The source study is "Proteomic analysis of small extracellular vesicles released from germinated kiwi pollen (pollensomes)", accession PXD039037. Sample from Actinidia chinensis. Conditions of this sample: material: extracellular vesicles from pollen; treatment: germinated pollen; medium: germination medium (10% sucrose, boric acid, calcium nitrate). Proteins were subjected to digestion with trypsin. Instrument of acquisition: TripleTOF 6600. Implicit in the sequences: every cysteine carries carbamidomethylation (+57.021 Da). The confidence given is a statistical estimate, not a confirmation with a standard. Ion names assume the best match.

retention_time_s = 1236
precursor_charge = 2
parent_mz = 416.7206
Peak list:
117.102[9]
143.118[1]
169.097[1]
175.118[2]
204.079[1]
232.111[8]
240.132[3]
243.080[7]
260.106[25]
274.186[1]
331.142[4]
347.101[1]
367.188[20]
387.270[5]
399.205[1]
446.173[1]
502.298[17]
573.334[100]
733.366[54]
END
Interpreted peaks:
175.118 → y1
274.186 → y2
387.270 → y3
502.298 → y4
573.334 → y5
733.366 → y6
367.188 → y6++
260.106 → b2
331.142 → b3
446.173 → b4
232.111 → a2
347.101 → internal CAD
Best hit: VCADLVR, very high, 99%
PTMs: only the fixed ones
Molecular formula: C34H61N11O11S
Theoretical neutral mass: 831.4273 Da
Share of listed intensity explained: 91%
Precursor neutral mass: 831.427 Da